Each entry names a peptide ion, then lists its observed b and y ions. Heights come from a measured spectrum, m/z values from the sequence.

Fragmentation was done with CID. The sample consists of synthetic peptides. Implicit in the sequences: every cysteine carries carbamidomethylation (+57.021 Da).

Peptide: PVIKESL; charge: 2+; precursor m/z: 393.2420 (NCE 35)
132.102[3.0] [y1] 197.128[30.0] [b2]
219.134[4.0] [y2] 310.213[4.0] [b3]
327.695[8.0] [b6^2+] 348.177[1.0] [y3]
438.307[1.0] [b4] 476.271[10.0] [y4]
567.350[2.0] [b5] 589.356[100.0] [y5]
654.382[4.0] [b6] 688.424[16.0] [y6]

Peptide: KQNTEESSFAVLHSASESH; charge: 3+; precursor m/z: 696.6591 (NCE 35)
243.109[22.6] [y2] 377.659[22.6] [y7^2+]
434.201[16.1] [y8^2+] 459.183[19.4] [y4]
483.736[9.7] [y9^2+] 519.254[6.5] [y10^2+]
526.238[3.2] [b9^2+] 530.221[25.8] [y5]
561.757[16.1] [b10^2+] 592.788[3.2] [y11^2+]
601.294[6.5] [b5] 611.291[9.7] [b11^2+]
617.253[77.4] [y6] 636.304[9.7] [y12^2+]
667.833[32.3] [b12^2+] 679.820[29.0] [y13^2+]
730.337[9.7] [b6] 736.362[61.3] [b13^2+]
744.342[16.1] [y14^2+] 754.311[100.0] [y7]
779.878[32.3] [b14^2+] 808.863[16.1] [y15^2+]
815.397[16.1] [b15^2+] 817.369[6.5] [b7]
858.913[22.6] [b16^2+] 867.396[51.6] [y8]
904.401[9.7] [b8] 916.408[51.6] [y17^2+]
923.434[87.1] [b17^2+] 966.464[80.7] [y9]
980.438[64.5] [y18^2+] 1037.501[9.7] [y10]
1051.469[6.5] [b9] 1122.506[32.3] [b10]
1221.575[29.0] [b11] 1334.659[25.8] [b12]

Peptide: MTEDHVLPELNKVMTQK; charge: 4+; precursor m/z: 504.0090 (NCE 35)
233.095[4.9] [b2] 357.150[7.3] [b6^2+]
376.219[4.9] [y3] 396.553[21.9] [y10^3+]
413.692[4.9] [b7^2+] 424.737[2.4] [y7^2+]
434.248[4.9] [y11^3+] 462.218[2.4] [b8^2+]
467.271[9.8] [y12^3+] 477.165[7.3] [b4]
481.279[12.2] [y8^2+] 512.957[7.3] [y13^3+]
545.800[4.9] [y9^2+] 551.299[14.6] [y14^3+]
583.282[4.9] [b10^2+] 594.326[56.1] [y10^2+]
606.328[7.3] [y5] 614.224[4.9] [b5]
622.974[12.2] [b16^3+] 627.996[100.0] [y16^3+]
650.868[17.1] [y11^2+] 700.403[7.3] [y12^2+]
704.350[2.4] [b12^2+] 713.292[4.9] [b6]
826.376[4.9] [b7]

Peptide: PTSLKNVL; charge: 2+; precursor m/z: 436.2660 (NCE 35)
132.102[10.0] [y1] 199.108[27.0] [b2]
231.170[6.0] [y2] 286.140[4.0] [b3]
321.184[3.0] [b6^2+] 345.213[3.0] [y3]
370.719[100.0] [b7^2+] 387.740[2.0] [y7^2+]
399.224[14.0] [b4] 473.308[9.0] [y4]
527.319[16.0] [b5] 586.392[9.0] [y5]
641.362[6.0] [b6] 673.424[81.0] [y6]
740.430[35.0] [b7] 774.472[23.0] [y7]

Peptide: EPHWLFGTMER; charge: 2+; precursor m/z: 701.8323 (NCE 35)
588.785[100.0] [y9^2+] 593.271[5.3] [y5]
637.311[19.3] [y10^2+] 740.340[7.0] [y6]
853.424[7.0] [y7] 1039.503[5.3] [y8]

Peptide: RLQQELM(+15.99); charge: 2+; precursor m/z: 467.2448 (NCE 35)
166.053[40.0] [y1] 270.192[3.0] [b2]
279.137[19.0] [y2] 328.180[2.0] [b5^2+]
384.722[5.0] [b6^2+] 398.251[18.0] [b3]
408.180[6.0] [y3] 526.310[13.0] [b4]
536.238[12.0] [y4] 655.352[26.0] [b5]
664.297[3.0] [y5] 768.436[100.0] [b6]

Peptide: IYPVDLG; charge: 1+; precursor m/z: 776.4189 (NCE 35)
374.207[1.0] [b3] 473.276[4.0] [b4]
500.271[100.0] [y5] 588.303[10.0] [b5]
663.335[2.0] [y6] 701.387[66.0] [b6]

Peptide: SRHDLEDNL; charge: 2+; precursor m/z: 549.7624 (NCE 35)
244.140[5.9] [b2] 246.145[9.8] [y2]
361.172[7.8] [y3] 369.680[5.9] [b6^2+]
381.199[5.9] [b3] 427.194[25.5] [b7^2+]
484.215[100.0] [b8^2+] 490.214[5.9] [y4]
496.226[17.7] [b4] 506.246[3.9] [y8^2+]
603.298[7.8] [y5] 609.310[25.5] [b5]
738.353[25.5] [b6] 853.380[31.4] [b7]
855.384[13.7] [y7] 967.423[5.9] [b8]

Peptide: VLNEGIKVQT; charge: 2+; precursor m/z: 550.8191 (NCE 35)
213.160[17.5] [b2] 248.124[10.3] [y2]
327.203[10.3] [b3] 347.193[8.2] [y3]
377.727[2.1] [b7^2+] 387.721[2.1] [y7^2+]
427.261[14.4] [b8^2+] 444.743[33.0] [y8^2+]
456.245[32.0] [b4] 475.287[58.7] [y4]
491.290[100.0] [b9^2+] 501.285[22.7] [y9^2+]
513.267[16.5] [b5] 588.372[15.5] [y5]
626.351[44.3] [b6] 645.393[61.9] [y6]
754.446[18.6] [b7] 774.436[21.7] [y7]
853.514[43.3] [b8] 888.479[70.1] [y8]
981.573[28.9] [b9] 1001.563[2.1] [y9]

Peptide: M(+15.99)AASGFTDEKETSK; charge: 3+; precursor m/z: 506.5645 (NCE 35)
219.080[10.0] [b2] 234.145[2.0] [y2]
290.117[6.0] [b3] 361.190[10.0] [y6^2+]
418.703[6.0] [y7^2+] 464.235[30.0] [y4]
469.227[8.0] [y8^2+] 542.761[10.0] [y9^2+]
571.272[16.0] [y10^2+] 592.330[4.0] [y5]
614.788[66.0] [y11^2+] 642.774[2.0] [b12^2+]
650.307[100.0] [y12^2+] 685.825[30.0] [y13^2+]

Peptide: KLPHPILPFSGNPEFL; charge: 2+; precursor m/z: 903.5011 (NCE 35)
279.170[1.0] [y2] 476.298[8.0] [b4]
505.266[17.0] [y4] 522.324[2.0] [b9^2+]
594.350[1.0] [b11^2+] 651.372[4.0] [b12^2+]
676.330[2.0] [y6] 686.435[11.0] [b6]
699.898[4.0] [b13^2+] 763.362[4.0] [y7]
764.420[31.0] [b14^2+] 782.912[14.0] [y14^2+]
799.519[30.0] [b7] 837.954[100.0] [b15^2+]
839.454[14.0] [y15^2+] 1007.483[34.0] [y9]
1043.640[6.0] [b9] 1120.567[11.0] [y10]
1130.672[3.0] [b10] 1187.693[3.0] [b11]
1301.736[28.0] [b12] 1330.704[15.0] [y12]
1564.816[8.0] [y14]

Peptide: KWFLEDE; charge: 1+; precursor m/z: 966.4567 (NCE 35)
315.182[9.0] [b2] 392.130[3.0] [y3]
462.250[11.0] [b3] 505.214[17.0] [y4]
575.334[30.0] [b4] 652.282[19.0] [y5]
704.377[53.0] [b5] 819.404[100.0] [b6]
838.362[30.0] [y6]

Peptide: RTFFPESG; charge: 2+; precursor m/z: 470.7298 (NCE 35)
163.071[20.0] [y2] 258.156[1.0] [b2]
325.176[3.0] [b5^2+] 389.167[65.0] [y4]
405.224[6.0] [b3] 433.214[100.0] [b7^2+]
536.235[5.0] [y5] 552.293[79.0] [b4]
649.346[2.0] [b5] 683.304[1.0] [y6]
778.388[66.0] [b6]

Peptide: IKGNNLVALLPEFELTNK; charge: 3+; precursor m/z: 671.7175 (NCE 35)
261.156[2.0] [y2] 362.203[4.0] [y3]
405.745[2.0] [b8^2+] 413.251[1.0] [b4]
462.287[14.0] [b9^2+] 475.287[4.0] [y4]
489.251[50.0] [y8^2+] 518.829[31.0] [b10^2+]
527.294[2.0] [b5] 545.793[5.0] [y9^2+]
567.356[2.0] [b11^2+] 602.335[2.0] [y10^2+]
604.330[2.0] [y5] 631.877[3.0] [b12^2+]
637.853[1.0] [y11^2+] 640.378[3.0] [b6]
705.411[2.0] [b13^2+] 739.446[3.0] [b7]
751.398[5.0] [y6] 769.932[6.0] [b14^2+]
810.483[7.0] [b8] 826.475[7.0] [b15^2+]
876.998[7.0] [b16^2+] 880.441[3.0] [y7]
923.567[22.0] [b9] 977.494[100.0] [y8]
1036.651[26.0] [b10] 1090.578[4.0] [y9]